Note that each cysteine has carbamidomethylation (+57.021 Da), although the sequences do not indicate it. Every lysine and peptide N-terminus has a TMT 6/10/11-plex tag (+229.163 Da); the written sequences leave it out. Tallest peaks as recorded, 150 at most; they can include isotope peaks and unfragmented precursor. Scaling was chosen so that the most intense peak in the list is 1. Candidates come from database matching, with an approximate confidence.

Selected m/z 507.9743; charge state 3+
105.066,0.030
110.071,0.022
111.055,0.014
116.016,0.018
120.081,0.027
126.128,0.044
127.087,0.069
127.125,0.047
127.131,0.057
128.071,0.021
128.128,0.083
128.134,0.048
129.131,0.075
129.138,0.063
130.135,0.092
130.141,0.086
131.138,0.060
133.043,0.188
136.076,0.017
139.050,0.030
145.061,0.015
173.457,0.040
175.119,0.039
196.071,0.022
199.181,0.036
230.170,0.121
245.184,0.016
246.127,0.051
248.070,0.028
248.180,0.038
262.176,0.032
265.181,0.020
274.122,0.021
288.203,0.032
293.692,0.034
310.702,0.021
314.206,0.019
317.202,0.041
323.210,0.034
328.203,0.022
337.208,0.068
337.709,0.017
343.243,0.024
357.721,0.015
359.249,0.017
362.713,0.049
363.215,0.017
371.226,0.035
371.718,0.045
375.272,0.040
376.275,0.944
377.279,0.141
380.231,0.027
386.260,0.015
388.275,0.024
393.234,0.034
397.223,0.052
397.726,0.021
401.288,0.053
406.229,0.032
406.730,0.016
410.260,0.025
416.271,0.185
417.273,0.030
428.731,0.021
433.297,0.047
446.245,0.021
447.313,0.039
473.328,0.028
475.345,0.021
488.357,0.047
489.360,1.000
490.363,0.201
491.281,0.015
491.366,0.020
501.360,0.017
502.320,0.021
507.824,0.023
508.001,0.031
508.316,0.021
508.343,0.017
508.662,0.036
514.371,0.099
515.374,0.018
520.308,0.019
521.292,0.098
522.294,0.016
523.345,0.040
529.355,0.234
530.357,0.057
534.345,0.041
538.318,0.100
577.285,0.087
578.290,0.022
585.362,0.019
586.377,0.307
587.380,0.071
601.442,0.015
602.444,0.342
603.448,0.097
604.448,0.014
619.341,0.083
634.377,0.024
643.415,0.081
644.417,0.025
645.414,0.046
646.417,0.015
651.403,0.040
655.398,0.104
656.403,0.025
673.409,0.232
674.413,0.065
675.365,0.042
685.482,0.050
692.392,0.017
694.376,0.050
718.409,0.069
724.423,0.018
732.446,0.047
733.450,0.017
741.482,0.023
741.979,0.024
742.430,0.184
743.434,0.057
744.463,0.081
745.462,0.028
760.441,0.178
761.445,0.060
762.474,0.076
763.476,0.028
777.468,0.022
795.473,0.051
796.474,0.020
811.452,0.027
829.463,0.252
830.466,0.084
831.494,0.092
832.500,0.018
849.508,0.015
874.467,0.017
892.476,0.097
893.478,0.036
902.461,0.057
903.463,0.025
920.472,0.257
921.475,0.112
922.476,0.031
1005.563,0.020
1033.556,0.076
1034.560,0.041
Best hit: SVIGSSCLIK - 99%
Error: +0.6 ppm | Explained intensity: 68% | Bonds covered: 9 of 9 | Protein match: Translation initiation factor eIF2B subunit gamma (EIF2B3, Q9NR50) | Protein positions: 373-382
Peak labels: 376.275 = y1, 489.360 = y2, 245.184 = y2^2+, 602.444 = y3, 762.474 = y4, 849.508 = y5, 317.202 = b1, 416.271 = b2, 529.355 = b3, 586.377 = b4, 673.409 = b5, 760.441 = b6, 920.472 = b7, 1033.556 = b8, 359.249 = y1-NH3, 744.463 = y4-H2O, 831.494 = y5-H2O, 655.398 = b5-H2O, 742.430 = b6-H2O, 902.461 = b7-H2O, 388.275 = a2, 501.360 = a3, 645.414 = a5, 732.446 = a6, 892.476 = a7, 1005.563 = a8, 145.061 = internal-GS, 246.127 = internal-CL-CO, 248.070 = internal-SC, 274.122 = internal-CL, 133.043 = imm. C(cam), 230.170 = whole tag, 126.128 = reporter, 127.125 = reporter, 127.131 = reporter, 128.128 = reporter, 128.134 = reporter, 129.131 = reporter, 129.138 = reporter, 130.135 = reporter, 130.141 = reporter, 131.138 = reporter, 377.279 = y1 13C, 417.273 = b2 13C, 490.363 = y2 13C, 491.366 = y2 13C2, 530.357 = b3 13C, 587.380 = b4 13C, 603.448 = y3 13C, 604.448 = y3 13C2, 646.417 = a5 13C, 656.403 = b5-H2O 13C, 674.413 = b5 13C, 733.450 = a6 13C, 743.434 = b6-H2O 13C, 745.462 = y4-H2O 13C, 761.445 = b6 13C, 763.476 = y4 13C, 832.500 = y5-H2O 13C, 893.478 = a7 13C, 903.463 = b7-H2O 13C, 921.475 = b7 13C, 922.476 = b7 13C2, 1034.560 = b8 13C
Looks chimeric with: NFQVLCTGK (3+), giving 433.297 = y2, 491.281 = b2, 534.345 = y3, 619.341 = b3, 694.376 = y4, 718.409 = b4

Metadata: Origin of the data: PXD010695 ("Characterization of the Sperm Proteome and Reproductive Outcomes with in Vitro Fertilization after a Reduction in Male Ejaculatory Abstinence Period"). organism=Homo sapiens. The sample: material: sperm from semen; clinical group: normal. The enzyme used for digestion was trypsin. Spectra from Orbitrap Fusion, fragmentation method HCD.